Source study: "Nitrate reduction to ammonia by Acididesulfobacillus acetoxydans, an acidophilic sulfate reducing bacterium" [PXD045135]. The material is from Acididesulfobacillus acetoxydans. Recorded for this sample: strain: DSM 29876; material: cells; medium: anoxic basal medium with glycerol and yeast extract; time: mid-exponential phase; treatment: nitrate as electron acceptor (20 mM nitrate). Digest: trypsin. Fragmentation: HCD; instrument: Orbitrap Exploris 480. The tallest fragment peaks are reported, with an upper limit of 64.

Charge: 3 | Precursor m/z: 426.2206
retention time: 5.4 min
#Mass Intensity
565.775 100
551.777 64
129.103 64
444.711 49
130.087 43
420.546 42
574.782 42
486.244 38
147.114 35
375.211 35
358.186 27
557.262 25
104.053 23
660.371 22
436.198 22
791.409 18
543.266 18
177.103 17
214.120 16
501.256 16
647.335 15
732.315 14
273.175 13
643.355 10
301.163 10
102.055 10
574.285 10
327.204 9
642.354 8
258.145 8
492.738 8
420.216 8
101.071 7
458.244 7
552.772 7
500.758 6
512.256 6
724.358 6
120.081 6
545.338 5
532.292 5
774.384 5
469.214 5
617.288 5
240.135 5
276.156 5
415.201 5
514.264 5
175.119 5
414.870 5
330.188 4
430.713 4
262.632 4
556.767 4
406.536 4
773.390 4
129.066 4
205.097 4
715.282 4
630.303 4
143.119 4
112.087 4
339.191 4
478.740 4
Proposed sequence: RSGGQMDRIEK
Posterior probability: 99%
Modified residues: none; Calculated monoisotopic mass: 1275.6354 Da; Explained intensity: 73%; Cleavages seen: 8 of 10; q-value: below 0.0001; Species: Acididesulfobacillus acetoxydans; Residues the ladder does not order: R1-G3
Fragment matches:
565.775 b10²⁺
551.777 y10-H2O²⁺
129.103 y1-H2O
444.711 b8²⁺
130.087 y1-NH3
420.546 p-NH3³⁺
486.244 b5
147.114 y1
358.186 b4
557.262 b10-NH3²⁺
104.053 imm(M)
660.371 y5
436.198 b8-NH3²⁺
791.409 y6
501.256 b9²⁺
732.315 b7
273.175 y4²⁺
301.163 b3
102.055 imm(E)
642.354 y5-H2O
258.145 y2-H2O
492.738 b9-NH3²⁺
420.216 p-H2O³⁺
101.071 imm(Q)
545.338 y4
774.384 y6-NH3
469.214 b5-NH3
617.288 b6
276.156 y2
514.264 internal-DRIE
330.188 a4
556.767 b10-H2O²⁺
715.282 b7-NH3
112.087 imm(R-NH3)